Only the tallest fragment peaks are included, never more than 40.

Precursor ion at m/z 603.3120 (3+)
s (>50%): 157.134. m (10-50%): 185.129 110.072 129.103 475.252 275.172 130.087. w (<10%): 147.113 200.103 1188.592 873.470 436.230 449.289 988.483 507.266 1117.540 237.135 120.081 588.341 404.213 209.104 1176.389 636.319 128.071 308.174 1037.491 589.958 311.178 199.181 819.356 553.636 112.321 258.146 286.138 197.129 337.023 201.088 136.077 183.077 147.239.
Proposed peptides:
* AIAQVHAEN(deam)GDLIAEGAK - secure, 99%
Modified residues: deamidation on N9
Molecular formula: C77H126N22O28
Monoisotopic mass: 1806.9112 Da
Error: +1.6 ppm
Species: Homo sapiens
Observed mass: 1806.914 Da
Residues whose order the peaks leave open: A1-I2, A3-A7, E8-N9, G10-L12, G16-A17
Assigned peaks: 110.072 (immonium H), 129.103 (y1-H2O), 130.087 (y1-NH3), 147.113 (y1), 157.134 (a2), 183.077 (AE-H2O internal), 185.129 (b2), 200.103 (AQ internal), 201.088 (AE internal), 209.104 (HA internal), 237.135 (VH internal), 258.146 (y3-NH3), 275.172 (y3), 308.174 (VHA internal), 404.213 (y4), 436.230 (AQVH internal), 475.252 (y5), 588.341 (y6), 873.470 (y9), 1117.540 (y11)

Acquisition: Biological source: Homo sapiens. The spectra were recorded with HCD fragmentation.